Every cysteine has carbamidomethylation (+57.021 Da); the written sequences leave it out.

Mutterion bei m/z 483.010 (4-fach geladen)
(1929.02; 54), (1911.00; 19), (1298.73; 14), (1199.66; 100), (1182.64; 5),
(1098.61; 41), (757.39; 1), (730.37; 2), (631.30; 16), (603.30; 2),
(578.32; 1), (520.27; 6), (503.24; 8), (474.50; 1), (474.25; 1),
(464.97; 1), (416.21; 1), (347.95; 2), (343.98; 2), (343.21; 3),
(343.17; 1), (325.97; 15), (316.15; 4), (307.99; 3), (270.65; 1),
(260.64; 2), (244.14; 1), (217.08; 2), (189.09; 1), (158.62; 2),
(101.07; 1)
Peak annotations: immonium Q at 101.07, b2 at 244.14, b5^2 at 316.15, b3 at 343.21, b7^2 at 416.21, b4 at 503.24, a5 at 603.30, b5 at 631.30, b6 at 730.37, y7 at 757.39, y10 at 1098.61, y11-NH3 at 1182.64, y11 at 1199.66, y12 at 1298.73, precursor at 1929.02
Best match: SRVCQVTGKRPVTGNNR (0.90)
Modified residues: only the fixed ones
Monoisotopic mass: 1928.0123 Da
Share of listed intensity explained: 81%
Stretches of unproven order: S1-R2, G8-R10, P11-R17

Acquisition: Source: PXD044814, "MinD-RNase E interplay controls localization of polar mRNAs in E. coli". The material is from Escherichia coli. The study asks which proteins localize E. coli mRNAs to the cell poles. Polar transcripts tagged with MS2 binding sites, or an untagged binding-site control, were expressed in a minicell-producing strain. Proteins bound to MS2-GFP were pulled down from purified minicells with anti-GFP and identified by LC-MS/MS. Conditions of this sample: strain: chi1488 (minicell-producing); material: minicells (cell poles); extract: anti-GFP pull-down of MS2-GFP-bound RNA, on-bead tryptic digest. Proteins were cut into peptides with trypsin. MS/MS acquired on Q Exactive Plus. Charge deconvolution was applied to those fragments whose charge was readable.